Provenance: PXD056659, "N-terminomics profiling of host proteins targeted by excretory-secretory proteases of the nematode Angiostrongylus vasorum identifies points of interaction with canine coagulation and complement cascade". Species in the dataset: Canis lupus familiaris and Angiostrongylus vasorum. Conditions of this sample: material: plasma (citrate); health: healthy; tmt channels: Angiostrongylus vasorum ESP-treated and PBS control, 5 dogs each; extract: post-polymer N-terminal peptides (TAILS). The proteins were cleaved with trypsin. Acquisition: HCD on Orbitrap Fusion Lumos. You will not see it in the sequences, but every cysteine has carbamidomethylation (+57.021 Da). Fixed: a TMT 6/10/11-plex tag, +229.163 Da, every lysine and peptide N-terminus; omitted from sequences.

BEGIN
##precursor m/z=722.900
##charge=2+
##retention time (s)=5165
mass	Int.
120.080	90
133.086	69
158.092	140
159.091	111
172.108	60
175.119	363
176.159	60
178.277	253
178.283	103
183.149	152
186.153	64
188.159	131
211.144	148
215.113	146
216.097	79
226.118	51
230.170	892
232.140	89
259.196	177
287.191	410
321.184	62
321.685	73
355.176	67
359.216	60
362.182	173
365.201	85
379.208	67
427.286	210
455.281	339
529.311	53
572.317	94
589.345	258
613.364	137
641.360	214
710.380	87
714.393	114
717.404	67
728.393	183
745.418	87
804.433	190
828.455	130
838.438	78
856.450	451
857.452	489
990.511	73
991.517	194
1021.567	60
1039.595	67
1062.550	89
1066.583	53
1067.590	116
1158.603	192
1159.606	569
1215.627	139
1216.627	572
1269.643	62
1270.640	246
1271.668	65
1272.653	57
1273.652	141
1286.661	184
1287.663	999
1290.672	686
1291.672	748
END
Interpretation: GPAWSQPLFGR (99%)
Molecular formula: C65[13C]4H102N17[15N]O16
Calculated mass: 1443.7826 Da
Intensity explained: 47%
Cleavages seen: 8 of 10
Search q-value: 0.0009
Stretches of unproven order: P2-A3, P7-L8
Peak annotations:
| m/z | ion |
|---|---|
| 120.080 | immonium F |
| 158.092 | y1-NH3 |
| 159.091 | immonium W |
| 175.119 | y1 |
| 215.113 | y2-NH3 |
| 230.170 | cleaved tag |
| 232.140 | y2 |
| 259.196 | a1 |
| 287.191 | b1 |
| 355.176 | int(PAW) |
| 362.182 | y3-NH3 |
| 379.208 | y3 |
| 427.286 | a3 |
| 455.281 | b3 |
| 572.317 | y5-NH3 |
| 589.345 | y5 |
| 613.364 | a4 |
| 641.360 | b4 |
| 710.380 | b5-H2O |
| 717.404 | y6 |
| 728.393 | b5 |
| 804.433 | y7 |
| 828.455 | a6 |
| 838.438 | b6-H2O |
| 856.450 | b6 |
| 857.452 | b6 iso1 |
| 990.511 | y8 |
| 1066.583 | b8 |
| 1158.603 | y10 |